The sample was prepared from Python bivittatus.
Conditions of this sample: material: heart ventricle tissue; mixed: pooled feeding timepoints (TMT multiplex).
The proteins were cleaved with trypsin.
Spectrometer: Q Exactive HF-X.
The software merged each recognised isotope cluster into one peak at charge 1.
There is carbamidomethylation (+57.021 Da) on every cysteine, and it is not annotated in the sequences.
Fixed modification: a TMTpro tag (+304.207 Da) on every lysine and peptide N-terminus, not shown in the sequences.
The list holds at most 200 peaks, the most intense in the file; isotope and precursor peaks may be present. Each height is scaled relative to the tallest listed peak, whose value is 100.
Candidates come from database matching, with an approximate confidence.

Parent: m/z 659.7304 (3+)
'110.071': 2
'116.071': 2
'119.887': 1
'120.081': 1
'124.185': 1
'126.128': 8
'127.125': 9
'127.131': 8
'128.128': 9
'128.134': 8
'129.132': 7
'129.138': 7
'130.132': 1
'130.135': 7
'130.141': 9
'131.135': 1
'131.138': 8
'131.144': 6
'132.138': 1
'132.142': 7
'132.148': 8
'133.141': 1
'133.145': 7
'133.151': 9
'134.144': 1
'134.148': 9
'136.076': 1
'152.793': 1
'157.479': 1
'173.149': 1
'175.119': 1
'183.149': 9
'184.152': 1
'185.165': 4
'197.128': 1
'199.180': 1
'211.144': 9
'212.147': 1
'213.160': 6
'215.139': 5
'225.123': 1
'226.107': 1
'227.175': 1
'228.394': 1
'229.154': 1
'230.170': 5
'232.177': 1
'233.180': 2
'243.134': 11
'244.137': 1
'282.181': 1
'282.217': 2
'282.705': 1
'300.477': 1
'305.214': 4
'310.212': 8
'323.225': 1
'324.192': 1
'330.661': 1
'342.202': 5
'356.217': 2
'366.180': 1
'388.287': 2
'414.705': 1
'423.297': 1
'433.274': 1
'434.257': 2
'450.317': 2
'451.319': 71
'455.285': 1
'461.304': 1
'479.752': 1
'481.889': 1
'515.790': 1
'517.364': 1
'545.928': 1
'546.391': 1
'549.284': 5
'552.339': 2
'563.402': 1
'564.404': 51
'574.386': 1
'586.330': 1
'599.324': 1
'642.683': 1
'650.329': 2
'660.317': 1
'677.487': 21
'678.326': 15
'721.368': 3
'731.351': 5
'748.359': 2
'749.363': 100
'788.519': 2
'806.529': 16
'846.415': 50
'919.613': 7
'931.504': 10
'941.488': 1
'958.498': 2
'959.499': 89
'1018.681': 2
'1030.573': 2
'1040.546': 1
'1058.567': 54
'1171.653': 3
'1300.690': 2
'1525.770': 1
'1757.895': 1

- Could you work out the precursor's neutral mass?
  Neutral mass: 1976.169 Da; formula: (m/z − 1.00728) × 3.

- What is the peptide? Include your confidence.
  EDEAPIVLELLK
Probability: 99%

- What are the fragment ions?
  749.36 = b4, 959.50 = b6, 451.32 = y1, 1058.57 = b7, 564.40 = y2, 846.42 = b5, 677.49 = y3, 806.53 = y4, 678.33 = b3, 243.13 = internal-LE, 931.50 = a6, 127.13 = reporter, 134.15 = reporter, 183.15 = internal-PI-28, 133.15 = reporter, 130.14 = reporter, 211.14 = internal-PI, 128.13 = reporter, 128.13 = reporter, 131.14 = reporter, 132.15 = reporter, 310.21 = internal-PIV, 127.13 = reporter, 126.13 = reporter, 919.61 = y5, 132.14 = reporter, 133.15 = reporter, 129.14 = reporter, 129.13 = reporter, 130.14 = reporter, 213.16 = internal-IV, 131.14 = reporter, 731.35 = b4-18, 549.28 = b2, 215.14 = internal-LE-28, 342.20 = internal-VLE, 305.21 = tag ion, 185.17 = internal-IV-28, 721.37 = a4, 1171.65 = b8, 434.26 = b1, 1300.69 = b9, 788.52 = y4-18, 356.22 = internal-LEL, 1018.68 = y6, 552.34 = internal-PIVLE, 650.33 = a3, 1030.57 = a7, 282.71 = y2^2, 423.30 = internal-PIVL, 199.18 = internal-LL-28, 546.39 = y2-18, 941.49 = b6-18, 282.18 = internal-API, 227.18 = internal-LL, 132.14 = reporter, 225.12 = internal-LE-18, 184.15 = internal-PI-28 isotope, 134.14 = reporter, 212.15 = internal-PI isotope, 133.14 = reporter, 324.19 = internal-VLE-18, 244.14 = internal-LE isotope, 455.29 = internal-IVLE, 130.13 = reporter, 131.14 = reporter

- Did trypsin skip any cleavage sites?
  Missed cleavages: none.